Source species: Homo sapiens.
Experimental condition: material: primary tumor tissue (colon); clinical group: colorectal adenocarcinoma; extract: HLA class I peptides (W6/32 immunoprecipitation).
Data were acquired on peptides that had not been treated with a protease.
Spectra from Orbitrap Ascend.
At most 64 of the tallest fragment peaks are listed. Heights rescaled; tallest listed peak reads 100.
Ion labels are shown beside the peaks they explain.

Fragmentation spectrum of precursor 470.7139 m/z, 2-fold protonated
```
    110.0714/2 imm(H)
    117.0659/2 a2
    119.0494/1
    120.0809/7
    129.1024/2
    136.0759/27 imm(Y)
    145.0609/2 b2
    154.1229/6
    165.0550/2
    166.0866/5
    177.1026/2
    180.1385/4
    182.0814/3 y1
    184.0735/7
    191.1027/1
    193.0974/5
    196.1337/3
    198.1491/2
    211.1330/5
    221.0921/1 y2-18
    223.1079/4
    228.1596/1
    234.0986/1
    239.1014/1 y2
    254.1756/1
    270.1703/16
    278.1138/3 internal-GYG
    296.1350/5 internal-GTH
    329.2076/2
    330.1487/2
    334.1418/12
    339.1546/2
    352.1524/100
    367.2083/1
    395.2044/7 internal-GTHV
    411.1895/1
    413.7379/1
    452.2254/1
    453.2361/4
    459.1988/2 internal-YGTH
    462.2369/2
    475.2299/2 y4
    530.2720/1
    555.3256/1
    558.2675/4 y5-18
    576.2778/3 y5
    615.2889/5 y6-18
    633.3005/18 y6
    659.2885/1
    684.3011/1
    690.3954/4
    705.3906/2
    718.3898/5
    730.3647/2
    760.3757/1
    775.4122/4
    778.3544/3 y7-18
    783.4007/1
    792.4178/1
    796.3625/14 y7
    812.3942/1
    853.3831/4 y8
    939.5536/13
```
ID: SGYGTHVGY
Assignment confidence: 99%
Mods: none
Matched intensity: 31%
Cleavages seen: 7 of 8
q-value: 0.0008
Species: Homo sapiens